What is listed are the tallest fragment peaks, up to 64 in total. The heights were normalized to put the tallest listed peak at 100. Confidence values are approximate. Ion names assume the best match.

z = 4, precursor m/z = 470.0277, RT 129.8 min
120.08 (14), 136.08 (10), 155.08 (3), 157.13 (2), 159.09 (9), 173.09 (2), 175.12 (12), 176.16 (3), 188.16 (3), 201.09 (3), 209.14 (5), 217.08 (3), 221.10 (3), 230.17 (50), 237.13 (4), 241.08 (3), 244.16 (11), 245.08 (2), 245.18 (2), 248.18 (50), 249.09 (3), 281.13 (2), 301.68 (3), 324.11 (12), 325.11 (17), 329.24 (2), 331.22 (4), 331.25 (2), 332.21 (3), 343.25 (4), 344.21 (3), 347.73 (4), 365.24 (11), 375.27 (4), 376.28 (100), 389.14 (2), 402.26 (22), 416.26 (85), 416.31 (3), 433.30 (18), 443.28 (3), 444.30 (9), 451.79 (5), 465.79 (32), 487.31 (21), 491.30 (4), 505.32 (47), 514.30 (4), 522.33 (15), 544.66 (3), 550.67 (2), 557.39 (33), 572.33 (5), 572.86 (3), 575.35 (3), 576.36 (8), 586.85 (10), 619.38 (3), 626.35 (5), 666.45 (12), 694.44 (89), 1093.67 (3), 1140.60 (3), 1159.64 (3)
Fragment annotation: 376.28 y1 | 505.32 y2 | 576.36 y3 | 331.22 b1 | 444.30 b2 | 557.39 b3 | 694.44 b4 | 347.73 b4^2+ | 416.26 b5^2+ | 465.79 b6^2+ | 522.33 b7^2+ | 586.85 b8^2+ | 487.31 y2-H2O | 244.16 y2-H2O^2+ | 416.31 a2 | 666.45 a4 | 173.09 internal EA-CO | 201.09 internal EA | 209.14 internal HV-CO | 237.13 internal HV | 230.17 whole tag
Match: (+229.16)-TLLHHVLEEAEK(+229.16) (high, 99%)
Modified residues: a TMT 6/10/11-plex tag on the N-terminus and a TMT 6/10/11-plex tag on K12
Elemental formula: C79[13C]8H143N19[15N]2O24
Mass error: -0.4 ppm
Bond coverage: 11 of 11
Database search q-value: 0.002
Protein's organism: Homo sapiens
Observed mass: 1876.082 Da

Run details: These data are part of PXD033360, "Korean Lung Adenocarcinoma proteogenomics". Sample origin: Homo sapiens. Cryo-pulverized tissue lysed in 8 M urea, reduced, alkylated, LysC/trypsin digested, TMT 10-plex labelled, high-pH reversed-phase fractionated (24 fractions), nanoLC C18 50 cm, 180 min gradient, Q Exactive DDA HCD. Recorded for this sample: material: lung tissue; clinical group: never-smoker lung adenocarcinoma without EGFR or ALK alteration; extract: tryptic peptides, high-pH reversed-phase fraction, global proteome; fraction: 2. The sample was digested using trypsin. Fragmentation: HCD; instrument: Q Exactive.